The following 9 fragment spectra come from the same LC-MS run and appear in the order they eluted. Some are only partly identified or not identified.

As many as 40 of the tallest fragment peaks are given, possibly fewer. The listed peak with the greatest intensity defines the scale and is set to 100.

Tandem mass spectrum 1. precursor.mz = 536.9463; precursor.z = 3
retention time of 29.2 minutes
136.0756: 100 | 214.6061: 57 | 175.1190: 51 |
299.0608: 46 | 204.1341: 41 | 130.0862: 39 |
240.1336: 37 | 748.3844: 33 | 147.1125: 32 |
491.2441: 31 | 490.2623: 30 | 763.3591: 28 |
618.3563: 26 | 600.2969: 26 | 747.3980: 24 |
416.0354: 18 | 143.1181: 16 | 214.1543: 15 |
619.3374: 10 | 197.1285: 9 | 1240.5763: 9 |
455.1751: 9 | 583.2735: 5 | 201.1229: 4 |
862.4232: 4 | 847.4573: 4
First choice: KQIN[Deamidated]DYVEKGTQGK (80%) / KQ[Deamidated]INDYVEKGTQGK (15%)
Explained peaks for the leading candidate: 130.0862 = y1-NH3 | 136.0756 = immonium Y | 147.1125 = y1 | 204.1341 = y2 | 240.1336 = b2-NH3 | 490.2623 = y5 | 583.2735 = b5-NH3 | 600.2969 = b5 | 618.3563 = y6 | 747.3980 = y7 | 763.3591 = b6 | 862.4232 = b7

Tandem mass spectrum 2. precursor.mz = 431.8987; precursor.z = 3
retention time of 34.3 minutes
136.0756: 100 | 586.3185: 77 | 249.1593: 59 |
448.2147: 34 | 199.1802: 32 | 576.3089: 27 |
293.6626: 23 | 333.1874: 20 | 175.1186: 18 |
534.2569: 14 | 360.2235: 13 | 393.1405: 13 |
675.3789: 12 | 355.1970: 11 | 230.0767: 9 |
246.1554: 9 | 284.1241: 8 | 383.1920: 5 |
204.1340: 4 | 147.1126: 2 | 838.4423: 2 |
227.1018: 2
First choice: LINDYVKN[Deamidated]GTR (99%)
Theoretical neutral mass: 1292.6725 Da
Explained peaks: 136.0756 = immonium Y | 175.1186 = y1 | 199.1802 = a2 | 230.0767 = ND internal | 333.1874 = y3 | 393.1405 = NDY internal | 448.2147 = y4 | 534.2569 = y9^2+ | 576.3089 = y5 | 675.3789 = y6 | 838.4423 = y7

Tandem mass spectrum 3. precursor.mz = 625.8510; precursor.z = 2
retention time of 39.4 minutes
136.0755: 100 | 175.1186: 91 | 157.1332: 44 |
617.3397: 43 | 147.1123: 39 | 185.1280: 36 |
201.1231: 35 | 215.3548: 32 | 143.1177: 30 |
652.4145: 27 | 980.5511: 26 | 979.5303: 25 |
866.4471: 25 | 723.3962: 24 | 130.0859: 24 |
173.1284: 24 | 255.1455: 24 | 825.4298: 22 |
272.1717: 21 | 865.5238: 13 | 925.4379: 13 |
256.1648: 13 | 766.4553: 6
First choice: NRN[Deamidated]VNPVALPR (98%)
Theoretical neutral mass: 1249.6891 Da
Explained peaks: 157.1332 = AL-CO internal | 175.1186 = y1 | 185.1280 = AL internal | 255.1455 = y2-NH3 | 272.1717 = y2 | 617.3397 = p-NH3^2+ | 652.4145 = y6 | 766.4553 = y7 | 865.5238 = y8 | 866.4471 = b8 | 979.5303 = b9 | 980.5511 = y9

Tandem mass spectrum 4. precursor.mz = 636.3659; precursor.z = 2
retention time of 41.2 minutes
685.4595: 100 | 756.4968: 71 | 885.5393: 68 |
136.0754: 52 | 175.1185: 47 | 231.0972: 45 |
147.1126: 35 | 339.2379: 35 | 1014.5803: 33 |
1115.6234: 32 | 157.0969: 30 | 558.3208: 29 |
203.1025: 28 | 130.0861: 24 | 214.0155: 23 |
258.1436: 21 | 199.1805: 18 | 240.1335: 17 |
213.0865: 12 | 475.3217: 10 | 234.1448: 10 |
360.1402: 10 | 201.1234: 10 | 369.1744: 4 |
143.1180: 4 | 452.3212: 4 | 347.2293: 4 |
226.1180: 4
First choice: GVTEEAPLKLSK (99%)
Theoretical neutral mass: 1270.7133 Da
Explained peaks: 130.0861 = y1-NH3 | 147.1126 = y1 | 157.0969 = b2 | 201.1234 = VT internal | 203.1025 = TE-CO internal | 213.0865 = TE-H2O internal | 231.0972 = TE internal | 234.1448 = y2 | 240.1335 = b3-H2O | 258.1436 = b3 | 339.2379 = PLK internal | 347.2293 = y3 | 360.1402 = TEE internal | 369.1744 = b4-H2O | 452.3212 = PLKL internal | 475.3217 = y4 | 558.3208 = y10^2+ | 685.4595 = y6 | 756.4968 = y7 | 885.5393 = y8 | 1014.5803 = y9 | 1115.6234 = y10

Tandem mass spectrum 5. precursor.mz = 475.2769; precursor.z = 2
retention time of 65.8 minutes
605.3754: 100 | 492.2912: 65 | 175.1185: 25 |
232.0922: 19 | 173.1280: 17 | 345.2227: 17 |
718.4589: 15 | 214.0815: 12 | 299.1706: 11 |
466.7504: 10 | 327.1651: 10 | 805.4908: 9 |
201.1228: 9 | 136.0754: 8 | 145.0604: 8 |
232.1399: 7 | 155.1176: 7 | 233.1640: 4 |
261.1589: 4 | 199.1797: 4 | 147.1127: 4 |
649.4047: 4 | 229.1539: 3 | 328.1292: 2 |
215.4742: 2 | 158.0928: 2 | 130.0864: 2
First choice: SGSILFLGR (99%)
Theoretical neutral mass: 948.5393 Da
Explained peaks: 145.0604 = b2 | 158.0928 = y1-NH3 | 173.1280 = SI-CO internal | 175.1185 = y1 | 201.1228 = SI internal | 214.0815 = b3-H2O | 232.0922 = b3 | 232.1399 = y2 | 233.1640 = LF-CO internal | 261.1589 = LF internal | 327.1651 = b4-H2O | 345.2227 = y3 | 492.2912 = y4 | 605.3754 = y5 | 718.4589 = y6 | 805.4908 = y7

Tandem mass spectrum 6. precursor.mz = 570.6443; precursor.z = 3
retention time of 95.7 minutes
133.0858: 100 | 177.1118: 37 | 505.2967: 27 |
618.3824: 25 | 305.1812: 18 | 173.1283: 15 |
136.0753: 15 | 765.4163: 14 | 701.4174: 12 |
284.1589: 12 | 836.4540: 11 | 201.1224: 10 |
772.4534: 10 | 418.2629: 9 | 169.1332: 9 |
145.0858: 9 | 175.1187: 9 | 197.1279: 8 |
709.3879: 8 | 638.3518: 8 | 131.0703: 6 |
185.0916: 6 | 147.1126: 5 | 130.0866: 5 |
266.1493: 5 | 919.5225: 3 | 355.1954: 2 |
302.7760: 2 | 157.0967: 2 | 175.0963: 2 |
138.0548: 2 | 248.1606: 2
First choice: SPVSIATAFAM[Oxidation]LSLGTK (99%)
Theoretical neutral mass: 1708.9070 Da
Explained peaks: 130.0866 = y1-NH3 | 147.1126 = y1 | 157.0967 = a2 | 169.1332 = PV-CO internal | 185.0916 = b2 | 197.1279 = PV internal | 201.1224 = y4-NH3^2+ | 248.1606 = y2 | 266.1493 = b3-H2O | 284.1589 = b3 | 305.1812 = y3 | 418.2629 = y4 | 505.2967 = y5 | 618.3824 = y6 | 638.3518 = b7-H2O | 701.4174 = y7-CH4SO | 709.3879 = b8-H2O | 765.4163 = y7 | 772.4534 = y8-CH4SO | 836.4540 = y8 | 919.5225 = y9-CH4SO

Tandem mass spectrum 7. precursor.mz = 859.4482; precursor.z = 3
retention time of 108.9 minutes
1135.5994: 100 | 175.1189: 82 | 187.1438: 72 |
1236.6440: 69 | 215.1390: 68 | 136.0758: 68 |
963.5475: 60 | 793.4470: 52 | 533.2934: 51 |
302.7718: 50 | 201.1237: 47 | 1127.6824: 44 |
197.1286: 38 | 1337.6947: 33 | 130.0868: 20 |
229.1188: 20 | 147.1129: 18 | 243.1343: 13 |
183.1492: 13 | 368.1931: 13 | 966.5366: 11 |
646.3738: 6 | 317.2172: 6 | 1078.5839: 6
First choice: TLNQPDSQLQLTTGN[Deamidated]GLFLSEGLK isolated at M+1 (70%) / another sequence or form (30%)
Explained peaks: 130.0868 = y1-NH3 | 147.1129 = y1 | 187.1438 = a2 | 197.1286 = b2-H2O | 201.1237 = LS internal | 215.1390 = b2 | 317.2172 = y3 | 533.2934 = y5 | 646.3738 = y6 | 793.4470 = y7 | 963.5475 = y9 | 1078.5839 = y10 | 1135.5994 = y11 | 1236.6440 = y12 | 1337.6947 = y13

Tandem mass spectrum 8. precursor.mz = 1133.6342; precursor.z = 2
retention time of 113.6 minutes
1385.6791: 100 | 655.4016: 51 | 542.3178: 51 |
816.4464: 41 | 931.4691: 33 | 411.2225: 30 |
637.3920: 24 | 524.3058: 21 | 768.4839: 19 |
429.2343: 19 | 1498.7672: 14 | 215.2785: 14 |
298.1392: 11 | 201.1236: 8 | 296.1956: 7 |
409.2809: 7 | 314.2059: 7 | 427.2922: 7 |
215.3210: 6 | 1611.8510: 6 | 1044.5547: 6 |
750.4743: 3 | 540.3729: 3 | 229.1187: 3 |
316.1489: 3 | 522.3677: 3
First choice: DLSLLILLPEDIN[Deamidated]GLEQLEK (98%)
Theoretical neutral mass: 2265.2355 Da
Explained peaks: 201.1236 = a2 | 229.1187 = b2 | 296.1956 = LSL-H2O internal | 298.1392 = b3-H2O | 314.2059 = LSL internal | 316.1489 = b3 | 411.2225 = b4-H2O | 427.2922 = LSLL internal | 429.2343 = b4 | 524.3058 = b5-H2O | 542.3178 = b5 | 637.3920 = b6-H2O | 655.4016 = b6 | 750.4743 = b7-H2O | 768.4839 = b7 | 816.4464 = y7 | 931.4691 = y8 | 1044.5547 = y9 | 1385.6791 = y12 | 1498.7672 = y13 | 1611.8510 = y14

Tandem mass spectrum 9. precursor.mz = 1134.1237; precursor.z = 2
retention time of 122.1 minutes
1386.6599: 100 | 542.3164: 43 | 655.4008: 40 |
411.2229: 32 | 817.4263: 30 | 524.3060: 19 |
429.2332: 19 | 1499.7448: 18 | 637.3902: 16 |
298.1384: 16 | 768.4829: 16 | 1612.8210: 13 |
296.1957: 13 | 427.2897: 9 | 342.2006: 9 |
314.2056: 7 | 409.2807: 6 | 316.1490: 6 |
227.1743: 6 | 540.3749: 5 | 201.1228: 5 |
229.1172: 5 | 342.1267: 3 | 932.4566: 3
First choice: DLSLLILLPEDIN[Deamidated]GLEQ[Deamidated]LEK (90%)
Theoretical neutral mass: 2266.2196 Da
Explained peaks: 201.1228 = a2 | 227.1743 = LL internal | 229.1172 = b2 | 296.1957 = LSL-H2O internal | 298.1384 = b3-H2O | 314.2056 = LSL internal | 316.1490 = b3 | 342.1267 = PED internal | 411.2229 = b4-H2O | 427.2897 = LSLL internal | 429.2332 = b4 | 524.3060 = b5-H2O | 542.3164 = b5 | 637.3902 = b6-H2O | 655.4008 = b6 | 768.4829 = b7 | 817.4263 = y7 | 932.4566 = y8 | 1386.6599 = y12 | 1499.7448 = y13 | 1612.8210 = y14

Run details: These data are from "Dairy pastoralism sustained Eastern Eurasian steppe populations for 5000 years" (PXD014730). The sample was taken from Homo sapiens. Conditions of this sample: material: dental calculus; extract: demineralized, SP3 protein extraction. Peptides were produced with trypsin as the protease. Which instrument? Q Exactive.